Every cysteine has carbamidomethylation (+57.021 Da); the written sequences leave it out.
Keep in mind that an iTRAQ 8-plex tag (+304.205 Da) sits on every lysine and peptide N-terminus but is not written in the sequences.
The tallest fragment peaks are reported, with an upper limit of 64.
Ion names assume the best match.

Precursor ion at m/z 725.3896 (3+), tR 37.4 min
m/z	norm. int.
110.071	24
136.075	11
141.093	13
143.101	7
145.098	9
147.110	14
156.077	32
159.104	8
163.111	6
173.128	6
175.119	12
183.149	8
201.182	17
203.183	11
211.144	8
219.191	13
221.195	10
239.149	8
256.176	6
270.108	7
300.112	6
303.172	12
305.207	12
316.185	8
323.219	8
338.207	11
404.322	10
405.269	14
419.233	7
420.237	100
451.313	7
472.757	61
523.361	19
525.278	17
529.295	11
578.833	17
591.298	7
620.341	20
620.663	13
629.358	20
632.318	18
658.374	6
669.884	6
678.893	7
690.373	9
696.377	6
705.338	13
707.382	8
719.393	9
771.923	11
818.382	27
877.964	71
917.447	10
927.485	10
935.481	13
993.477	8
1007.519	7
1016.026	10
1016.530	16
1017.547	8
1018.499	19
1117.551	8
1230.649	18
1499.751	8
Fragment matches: 183.149 -> internal PL-28; 211.144 -> internal PL; 256.176 -> internal VR; 270.108 -> internal PGD; 316.185 -> y3; 338.207 -> b3^2; 420.237 -> b1; 472.757 -> b6^2; 529.295 -> b7^2; 578.833 -> b8^2; 629.358 -> b9^2; 632.318 -> y5; 658.374 -> b3-17; 669.884 -> b10-18^2; 678.893 -> b10^2; 771.923 -> b12^2; 818.382 -> y7; 877.964 -> y16^2; 917.447 -> y8; 927.485 -> b6-17; 1018.499 -> y9; 1230.649 -> y11; 1499.751 -> y14
Likeliest peptide: DVRPGDIVTVGECRPLS
P(correct): 0.99
Mods: only the fixed ones; Theoretical neutral mass: 2173.1468 Da; Precursor mass error: +0.1 ppm; Matched intensity: 50%; Bond coverage: 9 of 16; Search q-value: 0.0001; Source protein: Small ribosomal subunit protein uS17 (C7M84_009445, A0A423T6V0); Residues: 114-130; Organism: Penaeus vannamei; Neutral mass: 2173.147 Da; Specificity: one end was not made by the enzyme

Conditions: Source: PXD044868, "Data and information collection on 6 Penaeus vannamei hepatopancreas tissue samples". This one is from Penaeus vannamei. The sample: material: hepatopancreas; treatment: white spot syndrome virus infection; time: 12 h post infection. Digestion was done with trypsin. Note that the instrument was Q Exactive HF.